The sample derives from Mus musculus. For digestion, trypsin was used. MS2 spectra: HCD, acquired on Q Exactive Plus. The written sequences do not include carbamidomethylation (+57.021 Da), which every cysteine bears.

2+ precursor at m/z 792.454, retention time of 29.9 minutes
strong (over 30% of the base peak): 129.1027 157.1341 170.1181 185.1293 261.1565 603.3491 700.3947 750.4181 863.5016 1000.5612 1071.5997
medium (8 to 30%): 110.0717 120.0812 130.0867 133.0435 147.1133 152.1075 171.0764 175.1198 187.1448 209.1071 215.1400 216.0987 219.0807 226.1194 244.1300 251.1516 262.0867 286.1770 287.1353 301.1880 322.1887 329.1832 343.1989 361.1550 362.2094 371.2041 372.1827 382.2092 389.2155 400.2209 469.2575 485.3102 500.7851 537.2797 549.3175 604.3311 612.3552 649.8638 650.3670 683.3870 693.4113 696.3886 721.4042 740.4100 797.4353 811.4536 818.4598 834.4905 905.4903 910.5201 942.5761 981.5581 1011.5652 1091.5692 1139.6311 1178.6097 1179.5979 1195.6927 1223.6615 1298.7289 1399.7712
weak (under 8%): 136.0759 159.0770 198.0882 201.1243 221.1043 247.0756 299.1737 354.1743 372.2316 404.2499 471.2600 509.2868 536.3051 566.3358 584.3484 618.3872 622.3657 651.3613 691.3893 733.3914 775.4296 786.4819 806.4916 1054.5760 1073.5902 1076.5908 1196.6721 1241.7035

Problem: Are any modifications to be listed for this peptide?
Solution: The answer is yes: hydroxyisobutyrylation on K11.

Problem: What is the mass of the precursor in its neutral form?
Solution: The expression (m/z − 1.00728) × 2 evaluates to 1582.893 Da.

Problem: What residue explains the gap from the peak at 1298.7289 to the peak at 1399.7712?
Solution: The separation is 101.0423, consistent with threonine (T) at residue mass 101.0477.

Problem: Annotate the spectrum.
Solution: 147.1133: y1 | 261.1565: y2 | 389.2155: y3 | 603.3491: y4 | 750.4181: y5 | 863.5016: y6 | 1000.5612: y7 | 500.7851: y7²⁺ | 1071.5997: y8 | 536.3051: y8²⁺ | 1241.7035: y10 | 1298.7289: y11 | 649.8638: y11²⁺ | 1399.7712: y12 | 700.3947: y12²⁺ | 185.1293: b2 | 286.1770: b3 | 343.1989: b4 | 400.2209: b5 | 584.3484: b7 | 721.4042: b8 | 834.4905: b9 | 981.5581: b10 | 1195.6927: b11 | 129.1027: y1-H2O | 130.0867: y1-NH3 | 244.1300: y2-NH3 | 371.2041: y3-H2O | 733.3914: y5-NH3 | 1054.5760: y8-NH3 | 691.3893: y12-H2O²⁺ | 382.2092: b5-H2O | 566.3358: b7-H2O | 157.1341: a2 | 693.4113: a8 | 806.4916: a9 | 159.0770: int. TG | 187.1448: int. LT-CO | 198.0882: int. TGG-H2O | 215.1400: int. LT | 216.0987: int. TGG | 251.1516: int. HL | 299.1737: int. GGIA | 322.1887: int. IAH | 329.1832: int. LTGG | 362.2094: int. FK[+86.0368] | 469.2575: int. AHLF | 612.3552: int. HLFK[+86.0368] | 110.0717: imm H | 120.0812: imm F

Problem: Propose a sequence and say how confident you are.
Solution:
  ALTGGIAHLFK[+86.0368]QNK | 90%

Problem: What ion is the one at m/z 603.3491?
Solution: That's y4 at m/z 603.3491, in other words the last 4 residues (KQNK), charge 1+.